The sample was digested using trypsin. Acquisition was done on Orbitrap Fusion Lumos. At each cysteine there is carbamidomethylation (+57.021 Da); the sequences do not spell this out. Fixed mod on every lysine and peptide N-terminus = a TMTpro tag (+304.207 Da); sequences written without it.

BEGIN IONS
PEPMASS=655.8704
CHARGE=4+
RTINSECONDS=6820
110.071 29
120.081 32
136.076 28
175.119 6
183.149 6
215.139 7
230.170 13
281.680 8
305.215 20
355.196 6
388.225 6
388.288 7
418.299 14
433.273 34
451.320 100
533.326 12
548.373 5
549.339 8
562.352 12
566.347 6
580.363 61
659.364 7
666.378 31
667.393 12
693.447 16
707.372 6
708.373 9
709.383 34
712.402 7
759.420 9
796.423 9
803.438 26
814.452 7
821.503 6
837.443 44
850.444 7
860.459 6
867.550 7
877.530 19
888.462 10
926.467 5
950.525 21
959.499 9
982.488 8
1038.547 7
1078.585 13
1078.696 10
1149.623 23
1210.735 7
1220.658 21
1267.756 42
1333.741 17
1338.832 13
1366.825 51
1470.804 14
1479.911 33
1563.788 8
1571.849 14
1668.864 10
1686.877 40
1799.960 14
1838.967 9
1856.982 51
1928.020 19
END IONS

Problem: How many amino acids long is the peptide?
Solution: Length: 18 residues.

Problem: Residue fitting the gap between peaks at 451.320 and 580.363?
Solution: The gap amounts to 129.043; the matching residue is glutamate (E) at residue mass 129.043.

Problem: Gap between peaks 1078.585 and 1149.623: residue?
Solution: The peaks are 71.038 apart, matching alanine (A) with residue mass 71.037.

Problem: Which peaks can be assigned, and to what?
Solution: 451.320 -> y1 +K; 580.363 -> y2 +E; 693.447 -> y3 +L; 821.503 -> y5 +GA; 433.273 -> b1 +Q; 709.383 -> b3 +FE; 837.443 -> b4 +Q; 950.525 -> b5 +L; 1078.585 -> b6 +Q; 1149.623 -> b7 +A; 1220.658 -> b8 +A; 1333.741 -> b9 +I; 1470.804 -> b10 +H; 1571.849 -> b11 +T; 1686.877 -> b12 +D; 1799.960 -> b13 +L; 1856.982 -> b14 +G; 1928.020 -> b15 +A; 562.352 -> y2-H2O; 281.680 -> y2-H2O^2; 1668.864 -> b12-H2O; 1838.967 -> b14-H2O; 110.071 -> imm. H; 120.081 -> imm. F; 305.215 -> tag ion

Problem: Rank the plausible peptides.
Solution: QFEQLQAAIHTDLGALEK
ID confidence: 0.99

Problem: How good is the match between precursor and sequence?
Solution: The calculated m/z comes out at 655.8702, for an error of +0.3 ppm.